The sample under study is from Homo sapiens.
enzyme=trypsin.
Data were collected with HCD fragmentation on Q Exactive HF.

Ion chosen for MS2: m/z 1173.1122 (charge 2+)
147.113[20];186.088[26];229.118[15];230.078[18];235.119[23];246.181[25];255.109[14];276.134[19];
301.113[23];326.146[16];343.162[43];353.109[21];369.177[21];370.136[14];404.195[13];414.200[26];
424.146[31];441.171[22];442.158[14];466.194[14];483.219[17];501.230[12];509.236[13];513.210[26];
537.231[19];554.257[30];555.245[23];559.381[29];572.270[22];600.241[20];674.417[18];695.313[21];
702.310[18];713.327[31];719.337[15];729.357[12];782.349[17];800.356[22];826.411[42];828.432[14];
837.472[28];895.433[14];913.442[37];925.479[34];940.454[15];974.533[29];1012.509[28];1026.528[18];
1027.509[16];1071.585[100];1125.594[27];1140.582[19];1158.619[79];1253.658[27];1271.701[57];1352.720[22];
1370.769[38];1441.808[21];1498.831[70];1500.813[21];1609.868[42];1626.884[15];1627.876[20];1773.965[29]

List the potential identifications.
LDNASAFQGAVISPHYDSLLVK (almost certain)

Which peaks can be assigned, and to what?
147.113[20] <y1+>;186.088[26] <internal-NA>;229.118[15] <b2+>;230.078[18] <internal-DN>;235.119[23] <internal-PH>;246.181[25] <y2+>;255.109[14] <unknown>;276.134[19] <internal-FQ>;
301.113[23] <internal-DNA>;326.146[16] <unknown>;343.162[43] <b3+>;353.109[21] <unknown>;369.177[21] <unknown>;370.136[14] <unknown>;404.195[13] <internal-AFQG>;414.200[26] <b4+>;
424.146[31] <unknown>;441.171[22] <unknown>;442.158[14] <unknown>;466.194[14] <unknown>;483.219[17] <b5-H2O+>;501.230[12] <b5+>;509.236[13] <unknown>;513.210[26] <internal-PHYD>;
537.231[19] <unknown>;554.257[30] <b6-H2O+>;555.245[23] <b6-NH3+>;559.381[29] <y5+>;572.270[22] <b6+>;600.241[20] <internal-PHYDS>;674.417[18] <unknown>;695.313[21] <unknown>;
702.310[18] <b7-NH3+>;713.327[31] <internal-PHYDSL>;719.337[15] <b7+>;729.357[12] <unknown>;782.349[17] <unknown>;800.356[22] <unknown>;826.411[42] <unknown>;828.432[14] <unknown>;
837.472[28] <y7+>;895.433[14] <unknown>;913.442[37] <unknown>;925.479[34] <unknown>;940.454[15] <unknown>;974.533[29] <y8+>;1012.509[28] <unknown>;1026.528[18] <unknown>;
1027.509[16] <unknown>;1071.585[100] <y9+>;1125.594[27] <unknown>;1140.582[19] <unknown>;1158.619[79] <y10+>;1253.658[27] <unknown>;1271.701[57] <y11+>;1352.720[22] <unknown>;
1370.769[38] <y12+>;1441.808[21] <y13+>;1498.831[70] <y14+>;1500.813[21] <unknown>;1609.868[42] <y15-NH3+>;1626.884[15] <y15+>;1627.876[20] <y15+ isotope>;1773.965[29] <y16+>

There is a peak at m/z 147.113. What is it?
Assignment for m/z 147.113: y1+, i.e. the last residue (K), charge 1+.